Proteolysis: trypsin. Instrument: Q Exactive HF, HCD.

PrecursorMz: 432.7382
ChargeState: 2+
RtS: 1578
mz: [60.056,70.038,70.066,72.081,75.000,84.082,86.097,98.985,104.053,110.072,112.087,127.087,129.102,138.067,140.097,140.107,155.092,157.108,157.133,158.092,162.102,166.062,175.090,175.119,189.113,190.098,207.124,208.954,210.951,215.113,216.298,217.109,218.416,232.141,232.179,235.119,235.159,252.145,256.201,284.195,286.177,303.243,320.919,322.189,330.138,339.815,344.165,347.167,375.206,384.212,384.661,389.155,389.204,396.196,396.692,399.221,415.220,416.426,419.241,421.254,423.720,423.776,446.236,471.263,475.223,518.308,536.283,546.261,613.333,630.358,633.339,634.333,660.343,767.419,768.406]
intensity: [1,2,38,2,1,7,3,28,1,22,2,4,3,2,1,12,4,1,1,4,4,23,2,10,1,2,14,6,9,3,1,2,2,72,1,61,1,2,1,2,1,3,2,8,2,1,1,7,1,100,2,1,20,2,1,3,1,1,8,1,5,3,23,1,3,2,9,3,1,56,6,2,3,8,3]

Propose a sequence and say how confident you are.
PHK(prop)VDGR, 90%

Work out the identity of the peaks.
175.119 y1
232.141 y2
347.167 y3
446.236 y4
630.358 y5
767.419 y6
384.212 y6²⁺
235.119 b2
419.241 b3
518.308 b4
633.339 b5
157.108 y1-H2O
158.092 y1-NH3
215.113 y2-NH3
330.138 y3-NH3
613.333 y5-NH3
375.206 y6-H2O²⁺
217.109 b2-H2O
207.124 a2
256.201 K(prop)V-CO internal
284.195 K(prop)V internal
322.189 HK(prop) internal
421.254 HK(prop)V internal
536.283 HK(prop)VD internal
70.066 immonium P
72.081 immonium V
110.072 immonium H
112.087 immonium R-NH3

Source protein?
Heterogeneous nuclear ribonucleoprotein A1 (HNRNPA1, P09651), residues 76 to 82 (not unique: other genes encoding it, 3).

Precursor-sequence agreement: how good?
The error is +0.6 ppm relative to the theoretical m/z of 432.7380.